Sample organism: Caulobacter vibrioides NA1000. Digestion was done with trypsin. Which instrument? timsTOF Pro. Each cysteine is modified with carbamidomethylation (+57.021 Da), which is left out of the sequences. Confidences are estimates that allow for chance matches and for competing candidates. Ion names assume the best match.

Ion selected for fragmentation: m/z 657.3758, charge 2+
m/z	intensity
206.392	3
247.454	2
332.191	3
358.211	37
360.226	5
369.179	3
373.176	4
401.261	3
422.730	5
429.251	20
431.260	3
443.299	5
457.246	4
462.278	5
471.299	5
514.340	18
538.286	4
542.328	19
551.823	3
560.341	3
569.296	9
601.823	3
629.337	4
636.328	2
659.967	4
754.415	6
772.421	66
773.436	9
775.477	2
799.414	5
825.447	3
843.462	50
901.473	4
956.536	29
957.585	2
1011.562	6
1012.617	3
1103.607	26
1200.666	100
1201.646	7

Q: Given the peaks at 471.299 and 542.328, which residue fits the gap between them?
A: Spacing 71.029 -> alanine (A), residue mass 71.037.

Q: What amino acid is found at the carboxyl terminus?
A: Lysine (K).

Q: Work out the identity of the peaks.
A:
360.226 y4+
560.341 y6+ +VT
772.421 y8+ +PD
843.462 y9+ +A
956.536 y10+ +L
1103.607 y11+ +F
1200.666 y12+ +P
358.211 b3+ +IPF
471.299 b4+ +L
542.328 b5+ +A
754.415 b7+ +PD
1011.562 b10+ +VTG
825.447 y9-H2O+
443.299 a4+
514.340 a5+
429.251 int PFLA
569.296 int PDVTGV

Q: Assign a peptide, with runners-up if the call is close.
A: IPFLAPDVTGVGK
Confidence: confident, 99%
Close rivals: n/a

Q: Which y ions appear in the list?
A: y4, y6, y8, y9, y10, y11 and y12.